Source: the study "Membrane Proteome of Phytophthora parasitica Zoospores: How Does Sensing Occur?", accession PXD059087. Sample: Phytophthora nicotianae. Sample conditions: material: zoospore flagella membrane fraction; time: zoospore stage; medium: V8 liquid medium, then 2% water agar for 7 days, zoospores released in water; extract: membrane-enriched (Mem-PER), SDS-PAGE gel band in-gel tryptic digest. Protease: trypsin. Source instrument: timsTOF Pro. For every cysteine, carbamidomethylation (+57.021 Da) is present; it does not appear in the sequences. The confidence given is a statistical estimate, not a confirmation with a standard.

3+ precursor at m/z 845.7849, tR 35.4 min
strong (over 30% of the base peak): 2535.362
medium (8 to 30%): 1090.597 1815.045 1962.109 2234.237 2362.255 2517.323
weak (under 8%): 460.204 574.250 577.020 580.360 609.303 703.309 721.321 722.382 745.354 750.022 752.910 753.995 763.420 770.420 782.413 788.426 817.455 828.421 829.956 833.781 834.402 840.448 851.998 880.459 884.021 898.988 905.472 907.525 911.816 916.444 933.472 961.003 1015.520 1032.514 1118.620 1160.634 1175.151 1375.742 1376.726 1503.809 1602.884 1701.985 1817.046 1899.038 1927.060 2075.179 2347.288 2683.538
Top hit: TAEGTNFLVVKPSTPISAIEASFR - firm, 99%
Precursor error: -2.0 ppm
Cleavages seen: 13 of 23
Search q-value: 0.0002
Protein match: H-or Na-translocating F-type (AM587_10016135, W2I6Y1)
Residues: 29-52
Taxon: Phytophthora nicotianae
Neutral mass: 2534.333 Da
Matched peaks:
b5 460.204
b6 574.250
y5 609.303
b7-H2O 703.309
b7 721.321
y6 722.382
y22^3 788.426
b8 834.402
y8 880.459
b18-NH3^2 898.988
a9 905.472
b9-NH3 916.444
b9 933.472
b10-NH3 1015.520
y10 1090.597
b11 1160.634
y13 1375.742
y14 1503.809
y15 1602.884
y16 1701.985
y17 1815.045
b19 1927.060
y18 1962.109
y21 2234.237
prec 2535.362